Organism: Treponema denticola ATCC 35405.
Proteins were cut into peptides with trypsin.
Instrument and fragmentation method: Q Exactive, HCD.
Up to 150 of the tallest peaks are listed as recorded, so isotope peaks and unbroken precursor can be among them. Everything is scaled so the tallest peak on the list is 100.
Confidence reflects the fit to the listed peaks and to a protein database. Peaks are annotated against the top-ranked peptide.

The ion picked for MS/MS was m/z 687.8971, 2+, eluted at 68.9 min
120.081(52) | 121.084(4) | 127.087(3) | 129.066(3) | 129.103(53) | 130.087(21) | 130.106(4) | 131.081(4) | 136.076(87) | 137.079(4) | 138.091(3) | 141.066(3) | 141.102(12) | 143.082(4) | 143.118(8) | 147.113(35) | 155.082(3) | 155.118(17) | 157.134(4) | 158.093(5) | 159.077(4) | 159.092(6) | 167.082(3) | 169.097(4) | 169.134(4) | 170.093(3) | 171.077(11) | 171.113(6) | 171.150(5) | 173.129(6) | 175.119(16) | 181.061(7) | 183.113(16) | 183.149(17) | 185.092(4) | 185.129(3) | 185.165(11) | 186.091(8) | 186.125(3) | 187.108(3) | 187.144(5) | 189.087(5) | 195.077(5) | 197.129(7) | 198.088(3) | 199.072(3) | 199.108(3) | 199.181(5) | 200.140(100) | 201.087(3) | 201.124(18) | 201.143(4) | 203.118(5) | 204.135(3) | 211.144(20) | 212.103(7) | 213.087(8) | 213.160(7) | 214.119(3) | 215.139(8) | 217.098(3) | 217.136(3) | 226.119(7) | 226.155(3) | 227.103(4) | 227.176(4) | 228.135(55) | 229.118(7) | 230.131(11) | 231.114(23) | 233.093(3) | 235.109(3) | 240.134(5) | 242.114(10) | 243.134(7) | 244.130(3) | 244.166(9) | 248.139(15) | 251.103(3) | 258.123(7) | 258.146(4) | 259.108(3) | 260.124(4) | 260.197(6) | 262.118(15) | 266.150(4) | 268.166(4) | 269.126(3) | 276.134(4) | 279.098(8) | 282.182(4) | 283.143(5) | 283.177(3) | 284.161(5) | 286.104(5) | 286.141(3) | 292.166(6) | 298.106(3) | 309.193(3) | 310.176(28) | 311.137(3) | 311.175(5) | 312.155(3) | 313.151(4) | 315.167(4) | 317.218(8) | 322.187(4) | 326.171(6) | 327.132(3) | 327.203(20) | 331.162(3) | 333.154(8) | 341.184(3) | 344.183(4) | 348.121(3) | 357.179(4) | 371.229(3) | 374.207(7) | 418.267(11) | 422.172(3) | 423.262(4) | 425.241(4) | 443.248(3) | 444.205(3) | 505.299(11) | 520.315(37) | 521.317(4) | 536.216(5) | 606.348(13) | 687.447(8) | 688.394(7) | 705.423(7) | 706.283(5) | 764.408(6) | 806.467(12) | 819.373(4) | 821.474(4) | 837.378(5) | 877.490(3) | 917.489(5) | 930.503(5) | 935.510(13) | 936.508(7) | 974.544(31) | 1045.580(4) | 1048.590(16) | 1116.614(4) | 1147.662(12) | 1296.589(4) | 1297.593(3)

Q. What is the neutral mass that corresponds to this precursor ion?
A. Subtract 1.00728 from the m/z and multiply the result by 2: 1373.780 Da.

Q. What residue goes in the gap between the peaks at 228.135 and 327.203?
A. The gap equals 99.068 and corresponds to valine (V), which has a residue mass of 99.068.

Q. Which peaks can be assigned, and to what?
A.
- 147.11: y1
- 260.20: y2
- 317.22: y3
- 418.27: y4
- 505.30: y5
- 606.35: y6
- 705.42: y7
- 806.47: y8
- 935.51: y9
- 1048.59: y10
- 1147.66: y11
- 228.14: b2
- 327.20: b3
- 129.10: y1-18
- 130.09: y1-17
- 917.49: y9-18
- 309.19: b3-18
- 310.18: b3-17
- 423.26: b4-17
- 200.14: a2
- 326.17: internal LET-18
- 344.18: internal LET
- 443.25: internal VLET
- 130.11: y1-18 isotope
- 201.14: a2 isotope
- 936.51: y9 isotope

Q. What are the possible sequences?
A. NIVLETVTSTGIK, probability 99%